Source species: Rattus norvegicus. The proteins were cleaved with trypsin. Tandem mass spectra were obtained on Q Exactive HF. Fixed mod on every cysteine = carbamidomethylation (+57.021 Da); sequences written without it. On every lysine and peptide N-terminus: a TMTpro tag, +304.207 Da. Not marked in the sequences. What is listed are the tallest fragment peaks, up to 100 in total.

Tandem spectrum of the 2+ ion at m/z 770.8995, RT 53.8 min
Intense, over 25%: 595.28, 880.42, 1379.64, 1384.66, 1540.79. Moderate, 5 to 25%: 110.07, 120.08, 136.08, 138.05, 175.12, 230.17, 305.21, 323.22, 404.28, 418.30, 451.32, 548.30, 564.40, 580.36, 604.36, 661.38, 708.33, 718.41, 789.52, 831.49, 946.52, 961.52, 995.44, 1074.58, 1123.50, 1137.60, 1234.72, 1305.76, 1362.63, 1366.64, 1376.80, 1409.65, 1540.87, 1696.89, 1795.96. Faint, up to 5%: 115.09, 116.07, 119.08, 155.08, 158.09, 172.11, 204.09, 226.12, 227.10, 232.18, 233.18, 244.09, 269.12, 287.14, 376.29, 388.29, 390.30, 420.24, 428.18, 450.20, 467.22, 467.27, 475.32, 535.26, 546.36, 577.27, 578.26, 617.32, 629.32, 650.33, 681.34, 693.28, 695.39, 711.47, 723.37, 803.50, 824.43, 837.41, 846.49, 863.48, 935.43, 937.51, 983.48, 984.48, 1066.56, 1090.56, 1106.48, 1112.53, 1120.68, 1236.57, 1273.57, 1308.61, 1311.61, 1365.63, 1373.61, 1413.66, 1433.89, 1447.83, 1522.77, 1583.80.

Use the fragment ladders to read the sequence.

With a charge of 2+, the precursor at m/z 770.8995 amounts to 1539.784 Da as a neutral molecule.

Reading the y ions from the C-terminus, with water plus a proton (19.018) as the start:
y1 175.12: +156.10 = R
y3 467.22: +292.10 = a gap that could be E + Y
y4 595.28: +128.06 = Q
y 880.42: +285.14 = a gap that could be E + R, or V + W
y 995.44: +115.02 = D
y 1123.50: +128.06 = Q
Interval from the last y ion to the full peptide (MH+): 417.29 = L/I with the terminal +304.21

b ions in order from the N-terminus, measured from a proton (1.007):
b1 418.30: +417.29 = L/I with the terminal +304.21
b2 546.36: +128.06 = Q
b3 661.38: +115.02 = D
b4 718.41: +57.03 = G
b5 831.49: +113.08 = L/I
b6 946.52: +115.03 = D
b7 1074.58: +128.06 = Q
From the last b ion to the whole peptide (MH+ - H2O): 448.20 = an unresolved gap

That gives LQDGLDQ{292.10}R; these steps do not settle the rest. Leu and Ile weigh the same, so both are written L.

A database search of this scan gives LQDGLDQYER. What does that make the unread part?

YE weighs 292.106, for the gap of 292.10.
Calculated mass 1539.785 Da; observed 1539.784 Da.

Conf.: near certain, 99%
Assignments:
136.08,Imm-Y
158.09,y1-NH3+
175.12,y1+
287.14,y2-NH3+
305.21,cleaved tag
390.30,a1+
418.30,b1+
450.20,y3-NH3+
467.22,y3+
546.36,b2+
577.27,y4-H2O+
578.26,y4-NH3+
595.28,y4+
661.38,b3+
693.28,y5-NH3+
718.41,b4+
803.50,a5+
831.49,b5+
880.42,y7+
946.52,b6+
995.44,y8+
1074.58,b7+
1106.48,y9-NH3+
1123.50,y9+
1540.79,p+
Further peaks fit a co-eluting peptide: VAELEDEK (2+, m/z 770.94): y1+ 451.32, b2+ 475.32, y2+ 580.36, b3+ 604.36, y3+ 695.39, y4+ 824.43, b5+ 846.49, y5+ 937.51, b6+ 961.52, y6+ 1066.56, b7+ 1090.56, y7+ 1137.60